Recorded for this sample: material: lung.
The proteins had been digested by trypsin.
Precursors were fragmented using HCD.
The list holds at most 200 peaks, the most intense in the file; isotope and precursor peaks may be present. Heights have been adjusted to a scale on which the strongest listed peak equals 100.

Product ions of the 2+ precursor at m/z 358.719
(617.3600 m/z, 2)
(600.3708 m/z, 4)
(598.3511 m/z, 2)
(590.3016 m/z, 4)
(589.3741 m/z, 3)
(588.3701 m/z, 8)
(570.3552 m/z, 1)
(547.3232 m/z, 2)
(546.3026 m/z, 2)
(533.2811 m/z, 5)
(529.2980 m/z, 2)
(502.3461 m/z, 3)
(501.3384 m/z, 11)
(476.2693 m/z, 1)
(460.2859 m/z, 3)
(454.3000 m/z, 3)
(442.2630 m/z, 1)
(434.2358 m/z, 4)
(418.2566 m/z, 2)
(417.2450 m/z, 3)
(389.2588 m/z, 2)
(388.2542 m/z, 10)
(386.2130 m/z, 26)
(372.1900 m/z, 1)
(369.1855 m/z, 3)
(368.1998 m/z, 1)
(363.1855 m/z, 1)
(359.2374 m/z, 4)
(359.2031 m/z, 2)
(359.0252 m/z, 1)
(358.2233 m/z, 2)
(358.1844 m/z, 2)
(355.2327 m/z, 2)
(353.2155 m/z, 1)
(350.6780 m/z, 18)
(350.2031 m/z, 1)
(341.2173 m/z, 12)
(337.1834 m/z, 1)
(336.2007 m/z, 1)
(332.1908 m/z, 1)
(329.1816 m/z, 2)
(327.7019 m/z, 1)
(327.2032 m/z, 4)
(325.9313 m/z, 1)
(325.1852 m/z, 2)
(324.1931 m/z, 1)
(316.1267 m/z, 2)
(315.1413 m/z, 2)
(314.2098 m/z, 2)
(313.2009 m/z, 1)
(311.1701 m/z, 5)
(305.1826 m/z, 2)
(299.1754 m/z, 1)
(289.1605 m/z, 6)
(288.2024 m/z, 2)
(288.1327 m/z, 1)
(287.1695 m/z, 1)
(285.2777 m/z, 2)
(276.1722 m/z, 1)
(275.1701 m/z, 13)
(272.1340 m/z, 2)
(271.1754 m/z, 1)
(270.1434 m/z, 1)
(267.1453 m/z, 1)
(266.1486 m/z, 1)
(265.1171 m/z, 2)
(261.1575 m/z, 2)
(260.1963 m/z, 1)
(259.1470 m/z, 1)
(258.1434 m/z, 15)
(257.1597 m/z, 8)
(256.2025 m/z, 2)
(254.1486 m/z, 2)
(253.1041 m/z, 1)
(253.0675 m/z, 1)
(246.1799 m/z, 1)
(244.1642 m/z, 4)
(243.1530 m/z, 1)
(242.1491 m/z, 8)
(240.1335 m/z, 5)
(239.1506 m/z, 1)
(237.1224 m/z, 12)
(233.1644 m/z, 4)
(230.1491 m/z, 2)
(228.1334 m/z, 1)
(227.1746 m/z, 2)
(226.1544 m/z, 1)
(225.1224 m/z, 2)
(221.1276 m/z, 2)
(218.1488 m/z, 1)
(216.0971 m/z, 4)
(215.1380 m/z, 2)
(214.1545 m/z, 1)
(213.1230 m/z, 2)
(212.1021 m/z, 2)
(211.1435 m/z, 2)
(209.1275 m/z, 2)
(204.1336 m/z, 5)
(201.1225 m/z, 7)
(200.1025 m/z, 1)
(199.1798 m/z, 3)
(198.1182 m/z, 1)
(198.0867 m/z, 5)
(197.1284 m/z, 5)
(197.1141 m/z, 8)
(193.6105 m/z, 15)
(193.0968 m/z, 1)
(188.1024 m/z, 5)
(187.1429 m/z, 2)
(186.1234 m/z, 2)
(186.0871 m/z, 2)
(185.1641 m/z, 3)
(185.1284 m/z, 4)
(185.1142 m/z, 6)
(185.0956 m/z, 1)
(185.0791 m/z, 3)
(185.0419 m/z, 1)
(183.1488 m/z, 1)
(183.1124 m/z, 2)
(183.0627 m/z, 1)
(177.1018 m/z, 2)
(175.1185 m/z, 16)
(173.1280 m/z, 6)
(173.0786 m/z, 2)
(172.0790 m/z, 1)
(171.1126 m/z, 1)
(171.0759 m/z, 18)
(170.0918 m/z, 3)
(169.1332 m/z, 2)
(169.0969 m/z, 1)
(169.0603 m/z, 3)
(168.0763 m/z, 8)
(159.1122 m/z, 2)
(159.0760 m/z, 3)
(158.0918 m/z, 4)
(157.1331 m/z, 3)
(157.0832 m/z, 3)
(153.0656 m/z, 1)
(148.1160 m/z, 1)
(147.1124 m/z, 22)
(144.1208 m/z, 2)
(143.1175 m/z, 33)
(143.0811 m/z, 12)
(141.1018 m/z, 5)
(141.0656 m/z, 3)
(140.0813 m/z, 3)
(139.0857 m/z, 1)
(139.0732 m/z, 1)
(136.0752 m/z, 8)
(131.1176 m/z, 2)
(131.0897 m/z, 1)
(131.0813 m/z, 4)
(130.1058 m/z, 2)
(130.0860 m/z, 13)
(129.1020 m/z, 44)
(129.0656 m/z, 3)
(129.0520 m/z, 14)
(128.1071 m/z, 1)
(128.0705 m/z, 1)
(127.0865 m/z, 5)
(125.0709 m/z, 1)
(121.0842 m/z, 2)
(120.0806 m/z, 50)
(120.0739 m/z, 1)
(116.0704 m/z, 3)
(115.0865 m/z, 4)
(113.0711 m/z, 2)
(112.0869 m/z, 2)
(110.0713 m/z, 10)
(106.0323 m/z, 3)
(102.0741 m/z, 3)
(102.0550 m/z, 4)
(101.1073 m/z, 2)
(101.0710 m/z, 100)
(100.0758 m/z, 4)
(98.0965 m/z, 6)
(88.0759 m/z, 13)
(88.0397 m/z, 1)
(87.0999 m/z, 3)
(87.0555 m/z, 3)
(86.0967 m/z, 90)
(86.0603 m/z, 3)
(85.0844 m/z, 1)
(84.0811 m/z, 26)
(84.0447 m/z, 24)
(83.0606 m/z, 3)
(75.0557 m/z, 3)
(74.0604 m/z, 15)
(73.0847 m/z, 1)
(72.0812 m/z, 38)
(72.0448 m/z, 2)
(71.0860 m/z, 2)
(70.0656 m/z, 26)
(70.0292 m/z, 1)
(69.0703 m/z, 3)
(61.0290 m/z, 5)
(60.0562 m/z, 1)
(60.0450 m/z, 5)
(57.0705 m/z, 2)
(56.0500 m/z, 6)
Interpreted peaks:
147.1124: y1
204.1336: y2
275.1701: y3
388.2542: y4
501.3384: y5
588.3701: y6
129.0656: b1
216.0971: b2
329.1816: b3
442.2630: b4
129.1020: y1-H2O
130.0860: y1-NH3
186.1234: y2-H2O
257.1597: y3-H2O
258.1434: y3-NH3
570.3552: y6-H2O
198.0867: b2-H2O
311.1701: b3-H2O
101.0710: a1
188.1024: a2
350.2031: precursor-NH3++
242.1491: internal LAG
355.2327: internal LLAG
60.0450: immonium S
84.0811: immonium K-NH3
86.0967: immonium L/I
101.1073: immonium K
85.0844: immonium K-NH3 iso1
87.0999: immonium L/I iso1
102.0741: a1 iso1
130.1058: y1-H2O iso1
131.0897: y1-NH3 iso1
148.1160: y1 iso1
243.1530: internal LAG iso1
259.1470: y3-NH3 iso1
276.1722: y3 iso1
389.2588: y4 iso1
502.3461: y5 iso1
589.3741: y6 iso1
Assignment: (+57.02)-ASLLAGK, 0.65; else SAGILGAK, 0.05
The evidence is split between these peptides.